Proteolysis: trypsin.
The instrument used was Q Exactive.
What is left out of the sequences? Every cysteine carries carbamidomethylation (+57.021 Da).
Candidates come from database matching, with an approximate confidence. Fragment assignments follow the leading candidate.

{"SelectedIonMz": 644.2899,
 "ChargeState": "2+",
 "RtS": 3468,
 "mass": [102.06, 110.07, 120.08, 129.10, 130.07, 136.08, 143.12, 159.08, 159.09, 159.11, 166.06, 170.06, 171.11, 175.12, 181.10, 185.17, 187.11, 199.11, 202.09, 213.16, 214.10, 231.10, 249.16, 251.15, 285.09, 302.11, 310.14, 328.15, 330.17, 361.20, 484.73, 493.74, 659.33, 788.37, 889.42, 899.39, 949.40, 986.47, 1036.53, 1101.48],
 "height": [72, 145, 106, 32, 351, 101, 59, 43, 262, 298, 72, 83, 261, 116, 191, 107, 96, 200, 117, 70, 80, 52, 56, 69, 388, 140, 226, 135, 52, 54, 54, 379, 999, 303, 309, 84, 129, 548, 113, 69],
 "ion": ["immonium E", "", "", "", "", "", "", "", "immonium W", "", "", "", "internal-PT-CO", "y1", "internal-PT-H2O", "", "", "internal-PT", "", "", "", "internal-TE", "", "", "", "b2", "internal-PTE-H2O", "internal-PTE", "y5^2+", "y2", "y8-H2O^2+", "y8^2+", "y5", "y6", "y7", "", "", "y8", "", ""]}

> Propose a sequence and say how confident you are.
WDPTEPSNWR
Probability correct: 99%
Other contenders: none

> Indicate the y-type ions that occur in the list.
y1, y2, y5, y6, y7 and y8.